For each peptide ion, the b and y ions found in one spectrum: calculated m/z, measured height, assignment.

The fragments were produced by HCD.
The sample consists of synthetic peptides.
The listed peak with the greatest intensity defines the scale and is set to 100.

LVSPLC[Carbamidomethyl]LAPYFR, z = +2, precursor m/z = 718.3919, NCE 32
175.119, 8 = y1; 213.160, 40 = b2; 300.192, 15 = b3; 322.187, 3 = y2; 397.245, 1 = b4;
463.731, 6 = y7++; 485.251, 4 = y3; 510.329, 1 = b5; 520.273, 4 = y8++; 568.800, 53 = y9++;
582.303, 81 = y4; 612.316, 30 = y10++; 653.341, 76 = y5; 766.425, 61 = y6; 783.443, 1 = b7;
926.455, 100 = y7; 1039.539, 33 = y8; 1136.592, 63 = y9; 1223.624, 57 = y10; 1322.693, 2 = y11

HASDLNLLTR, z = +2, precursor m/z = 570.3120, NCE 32
175.119, 10 = y1; 209.103, 74 = b2; 276.167, 2 = y2; 296.135, 3 = b3; 376.190, 1 = b7++;
389.251, 3 = y3; 411.162, 7 = b4; 483.256, 1 = b9++; 502.335, 3 = y4; 524.246, 2 = b5;
616.378, 7 = y5; 638.289, 4 = b6; 729.462, 24 = y6; 751.373, 4 = b7; 844.489, 11 = y7;
864.457, 2 = b8; 931.521, 100 = y8; 965.505, 1 = b9; 1002.558, 76 = y9

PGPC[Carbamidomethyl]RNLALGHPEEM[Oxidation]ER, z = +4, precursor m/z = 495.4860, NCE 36
155.081, 31 = b2; 175.119, 36 = y1; 284.637, 3 = b5++; 304.162, 10 = y2; 341.658, 8 = b6++;
398.200, 16 = b7++; 403.671, 89 = y6++; 412.165, 2 = b4; 433.719, 24 = b8++; 451.197, 10 = y3;
467.235, 9 = b13+++; 472.201, 9 = y7++; 490.261, 9 = b9++; 500.711, 3 = y8++; 518.771, 14 = b10++;
557.253, 8 = y9++; 559.261, 6 = b15+++; 580.240, 49 = y4; 587.301, 18 = b11++; 592.772, 3 = y10++;
608.954, 7 = y15+++; 627.961, 20 = y16+++; 682.309, 11 = b6; 709.282, 58 = y5; 795.393, 6 = b7;
806.335, 100 = y6; 866.430, 18 = b8; 979.514, 13 = b9; 1000.415, 2 = y8; 1036.536, 69 = b10

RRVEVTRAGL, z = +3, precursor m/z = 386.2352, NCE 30
132.102, 31 = y1; 157.108, 19 = b2++; 189.123, 22 = y2; 206.643, 2 = b3++; 260.160, 4 = y3;
271.164, 39 = b4++; 320.698, 7 = b5++; 371.222, 13 = b6++; 416.262, 13 = y4; 500.799, 10 = y9++;
513.302, 3 = b9++; 517.309, 100 = y5; 541.320, 5 = b4; 616.378, 65 = y6; 745.420, 19 = y7;
844.489, 14 = y8

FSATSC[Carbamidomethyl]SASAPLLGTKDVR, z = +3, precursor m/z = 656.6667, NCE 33
175.119, 11 = y1; 235.108, 24 = b2; 274.187, 100 = y2; 306.145, 4 = b3; 338.193, 2 = y6++;
394.735, 5 = y7++; 407.193, 5 = b4; 451.277, 2 = y8++; 499.803, 31 = y9++; 517.309, 4 = y4;
535.322, 9 = y10++; 578.838, 11 = y11++; 614.356, 10 = y12++; 618.357, 7 = y5; 657.872, 24 = y13++;
675.378, 49 = y6; 737.888, 15 = y14++; 781.404, 19 = y15++; 788.462, 26 = y7; 831.928, 12 = y16++;
867.446, 7 = y17++; 901.547, 9 = y8; 910.962, 7 = y18++; 998.599, 99 = y9; 1069.636, 17 = y10;
1156.668, 20 = y11; 1227.706, 9 = y12; 1314.738, 8 = y13

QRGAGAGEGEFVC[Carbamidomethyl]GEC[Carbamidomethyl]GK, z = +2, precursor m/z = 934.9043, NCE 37
147.113, 23 = y1; 204.134, 55 = y2; 285.167, 12 = b2; 364.165, 100 = y3; 457.210, 11 = b10++;
470.247, 7 = b5; 530.744, 7 = b11++; 541.284, 7 = b6; 550.229, 55 = y5; 710.260, 55 = y6;
727.348, 35 = b8; 784.370, 10 = b9; 809.328, 10 = y7; 913.412, 78 = b10; 956.396, 9 = y8;
1060.481, 33 = b11; 1159.549, 26 = b12; 1505.644, 28 = b15

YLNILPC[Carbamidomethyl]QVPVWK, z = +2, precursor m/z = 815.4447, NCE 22
147.113, 2 = y1; 277.155, 5 = b2; 333.192, 3 = y2; 391.198, 19 = b3; 432.261, 1 = y3;
504.282, 31 = b4; 507.266, 4 = y8++; 529.313, 17 = y4; 563.807, 3 = y9++; 617.366, 30 = b5;
628.382, 1 = y5; 677.371, 4 = y11++; 714.419, 1 = b6; 733.913, 1 = y12++; 756.440, 1 = y6;
874.449, 1 = b7; 916.471, 1 = y7; 1002.508, 1 = b8; 1013.524, 100 = y8; 1101.576, 5 = b9;
1126.608, 25 = y9; 1239.692, 4 = y10; 1297.697, 1 = b11; 1353.735, 4 = y11; 1483.777, 1 = b12

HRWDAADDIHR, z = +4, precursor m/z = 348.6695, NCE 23
147.587, 3 = b2++; 156.593, 14 = y2++; 175.119, 13 = y1; 213.135, 59 = y3++; 270.648, 8 = y4++;
294.167, 7 = b2; 298.140, 15 = b4++; 312.178, 50 = y2; 328.162, 2 = y5++; 333.659, 7 = b5++;
363.680, 3 = y6++; 369.178, 11 = b6++; 399.199, 4 = y7++; 418.871, 3 = y10+++; 425.262, 2 = y3;
426.691, 29 = b7++; 484.204, 100 = b8++; 540.289, 6 = y4; 595.274, 5 = b4; 655.316, 4 = y5;
666.311, 3 = b5; 737.348, 2 = b6; 967.402, 4 = b8

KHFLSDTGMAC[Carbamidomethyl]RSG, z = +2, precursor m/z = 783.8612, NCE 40
266.161, 36 = b2; 319.172, 9 = y3; 413.230, 8 = b3; 550.240, 11 = y5; 738.302, 15 = y7;
839.350, 100 = y8; 954.377, 13 = y9; 1041.409, 44 = y10; 1154.493, 60 = y11; 1301.561, 54 = y12

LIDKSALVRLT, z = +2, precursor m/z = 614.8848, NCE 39
120.066, 1 = y1; 227.175, 14 = b2; 233.150, 2 = y2; 342.202, 6 = b3; 371.229, 4 = b7++;
389.251, 10 = y3; 444.287, 8 = y8++; 470.297, 1 = b4; 488.319, 14 = y4; 498.814, 2 = b9++;
501.801, 5 = y9++; 557.329, 3 = b5; 558.343, 3 = y10++; 601.403, 18 = y5; 628.366, 1 = b6;
672.440, 38 = y6; 741.451, 8 = b7; 759.472, 100 = y7; 840.519, 1 = b8; 887.567, 30 = y8;
1002.594, 52 = y9; 1115.678, 4 = y10

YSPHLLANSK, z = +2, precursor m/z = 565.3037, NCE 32
147.113, 9 = y1; 234.145, 10 = y2; 251.103, 10 = b2; 348.188, 8 = y3; 391.730, 52 = y7++;
419.225, 11 = y4; 440.256, 100 = y8++; 448.735, 1 = b8++; 483.772, 12 = y9++; 485.214, 5 = b4;
492.251, 1 = b9++; 532.309, 25 = y5; 598.298, 5 = b5; 645.393, 38 = y6; 711.382, 3 = b6;
782.452, 19 = y7; 879.505, 25 = y8; 896.462, 2 = b8; 966.537, 3 = y9; 983.495, 1 = b9

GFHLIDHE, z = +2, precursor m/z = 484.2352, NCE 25
148.060, 7 = y1; 205.097, 4 = b2; 285.119, 12 = y2; 342.156, 32 = b3; 382.190, 100 = y6++;
400.146, 9 = y3; 410.709, 20 = b7++; 455.240, 11 = b4; 455.725, 6 = y7++; 513.230, 20 = y4;
568.324, 4 = b5; 626.314, 39 = y5; 683.351, 8 = b6; 763.373, 13 = y6; 820.410, 3 = b7